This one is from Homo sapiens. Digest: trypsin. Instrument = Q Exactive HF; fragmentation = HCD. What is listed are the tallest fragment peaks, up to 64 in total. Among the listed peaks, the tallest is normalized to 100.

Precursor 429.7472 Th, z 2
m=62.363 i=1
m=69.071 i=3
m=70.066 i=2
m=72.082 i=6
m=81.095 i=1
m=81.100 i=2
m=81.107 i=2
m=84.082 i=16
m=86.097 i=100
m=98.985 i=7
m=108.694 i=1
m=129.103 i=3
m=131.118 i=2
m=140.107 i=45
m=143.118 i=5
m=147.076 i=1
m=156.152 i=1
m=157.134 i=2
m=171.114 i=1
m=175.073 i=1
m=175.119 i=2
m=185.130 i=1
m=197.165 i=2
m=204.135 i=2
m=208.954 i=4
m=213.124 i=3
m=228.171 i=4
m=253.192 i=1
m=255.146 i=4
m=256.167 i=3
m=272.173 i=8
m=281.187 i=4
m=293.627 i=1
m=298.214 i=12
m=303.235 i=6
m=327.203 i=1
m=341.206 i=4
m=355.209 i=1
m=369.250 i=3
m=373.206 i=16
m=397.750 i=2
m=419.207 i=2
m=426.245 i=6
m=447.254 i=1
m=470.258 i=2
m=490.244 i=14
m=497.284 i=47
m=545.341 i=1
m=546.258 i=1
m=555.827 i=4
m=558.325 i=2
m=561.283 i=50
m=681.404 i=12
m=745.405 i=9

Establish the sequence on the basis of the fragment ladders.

The precursor sits at m/z 429.7472 with charge 2+, so the neutral mass is 857.480 Da.

Stepping through the y ions from the C-terminus, beginning from water plus a proton (19.018):
y1 175.119: +156.101 = R
y2 272.173: +97.054 = P
y3 419.207: +147.034 = M(+15.99)
y4 490.244: +71.037 = A
y5 561.283: +71.039 = A
y ion 745.405: +184.122 = a gap, perhaps A + L/I
Last y ion to whole peptide (MH+): 113.08 = L/I

b series, read from the N-terminus, beginning at a proton (1.007):
b ion 298.214: +297.207 = a stretch of undetermined residues
b ion 369.250: +71.036 = A

So far the sequence reads L[184.122]AAM(+15.99)PR, with masses in place of the unread parts. Each L may be isoleucine.

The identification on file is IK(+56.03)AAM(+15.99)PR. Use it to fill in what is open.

K(+56.03) weighs 184.121, for the gap of 184.122.
Whole peptide: calculated 857.479 Da, measured 857.480.

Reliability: fairly high
Peak annotations:
y1: 175.119
y2: 272.173
y3: 419.207
y4: 490.244
y5: 561.283
y6: 745.405
y6(2+): 373.206
b2: 298.214
b3: 369.250
y2-NH3: 255.146
y3-CH4SO: 355.209
y4-CH4SO: 426.245
y5-CH4SO: 497.284
y6-CH4SO: 681.404
y6-CH4SO(2+): 341.206
b2-NH3: 281.187
precursor-CH4SO(2+): 397.750
int(K(+56.03)A-CO): 228.171
int(K(+56.03)A): 256.167
int(K(+56.03)AA): 327.203
imm(P): 70.066
imm(L/I): 86.097